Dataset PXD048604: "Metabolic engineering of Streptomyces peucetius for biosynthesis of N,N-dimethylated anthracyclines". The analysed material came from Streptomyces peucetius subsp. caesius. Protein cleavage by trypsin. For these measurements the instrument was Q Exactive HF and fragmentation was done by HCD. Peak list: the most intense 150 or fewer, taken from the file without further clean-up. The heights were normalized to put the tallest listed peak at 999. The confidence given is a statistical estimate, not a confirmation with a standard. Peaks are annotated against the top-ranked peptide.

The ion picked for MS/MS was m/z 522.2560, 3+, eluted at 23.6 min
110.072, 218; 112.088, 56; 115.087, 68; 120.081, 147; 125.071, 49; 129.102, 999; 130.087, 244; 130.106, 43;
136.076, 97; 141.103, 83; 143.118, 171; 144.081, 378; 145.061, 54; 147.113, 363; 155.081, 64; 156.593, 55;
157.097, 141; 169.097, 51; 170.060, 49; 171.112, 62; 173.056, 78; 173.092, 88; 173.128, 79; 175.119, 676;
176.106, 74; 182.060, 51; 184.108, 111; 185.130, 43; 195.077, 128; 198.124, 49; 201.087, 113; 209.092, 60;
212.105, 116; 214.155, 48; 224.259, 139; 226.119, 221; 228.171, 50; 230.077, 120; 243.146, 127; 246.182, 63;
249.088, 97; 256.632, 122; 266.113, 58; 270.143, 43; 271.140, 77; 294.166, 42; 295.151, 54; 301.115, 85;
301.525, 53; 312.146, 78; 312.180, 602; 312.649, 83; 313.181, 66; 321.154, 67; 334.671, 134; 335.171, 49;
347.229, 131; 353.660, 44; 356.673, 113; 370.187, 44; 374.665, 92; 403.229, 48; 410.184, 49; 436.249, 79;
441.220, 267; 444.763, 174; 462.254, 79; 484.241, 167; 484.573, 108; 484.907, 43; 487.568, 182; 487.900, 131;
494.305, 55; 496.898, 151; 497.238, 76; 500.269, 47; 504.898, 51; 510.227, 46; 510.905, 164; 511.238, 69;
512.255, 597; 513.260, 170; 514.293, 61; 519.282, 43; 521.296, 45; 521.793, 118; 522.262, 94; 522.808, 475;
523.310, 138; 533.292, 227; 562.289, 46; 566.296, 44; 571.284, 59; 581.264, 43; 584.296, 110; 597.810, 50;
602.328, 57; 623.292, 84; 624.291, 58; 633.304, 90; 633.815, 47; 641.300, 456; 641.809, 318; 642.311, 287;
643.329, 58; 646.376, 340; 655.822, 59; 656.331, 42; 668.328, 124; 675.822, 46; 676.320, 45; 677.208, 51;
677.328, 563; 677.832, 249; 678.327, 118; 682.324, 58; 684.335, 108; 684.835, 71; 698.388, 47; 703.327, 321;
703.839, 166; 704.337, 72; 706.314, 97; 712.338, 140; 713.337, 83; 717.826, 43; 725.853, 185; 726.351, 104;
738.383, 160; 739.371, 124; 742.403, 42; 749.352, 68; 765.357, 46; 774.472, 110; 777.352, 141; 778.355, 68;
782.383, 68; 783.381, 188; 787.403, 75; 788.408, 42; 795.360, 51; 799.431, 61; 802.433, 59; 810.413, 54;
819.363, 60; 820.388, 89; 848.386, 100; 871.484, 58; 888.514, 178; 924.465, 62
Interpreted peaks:
m/z 175.119: y1
m/z 312.180: y2
m/z 156.593: y2^2
m/z 441.220: y3
m/z 512.255: y4
m/z 256.632: y4^2
m/z 641.300: y5
m/z 321.154: y5^2
m/z 712.338: y6
m/z 356.673: y6^2
m/z 783.381: y7
m/z 584.296: y10^2
m/z 677.328: y12^2
m/z 725.853: y13^2
m/z 484.241: y13^3
m/z 212.105: b2
m/z 782.383: b7
m/z 924.465: b9
m/z 294.166: y2-18
m/z 295.151: y2-17
m/z 623.292: y5-18
m/z 312.146: y5-18^2
m/z 633.304: y11-17^2
m/z 668.328: y12-18^2
m/z 195.077: b2-17
m/z 266.113: b3-17
m/z 765.357: b7-17
m/z 184.108: a2
m/z 110.072: Imm-H
m/z 112.088: Imm-R-17
m/z 313.181: y2 isotope
m/z 484.573: y13^3 isotope
m/z 484.907: y13^3 2nd isotope
m/z 513.260: y4 isotope
m/z 624.291: y5-18 isotope
m/z 677.832: y12^2 isotope
m/z 713.337: y6 isotope
m/z 726.351: y13^2 isotope
Hits:
- NPADRLDAAEAEHR: 0.99
Modified residues: none | Elemental formula: C63H101N23O24 | Calculated monoisotopic mass: 1563.7390 Da | Mass error: +4.6 ppm | Precursor neutral mass: 1563.746 Da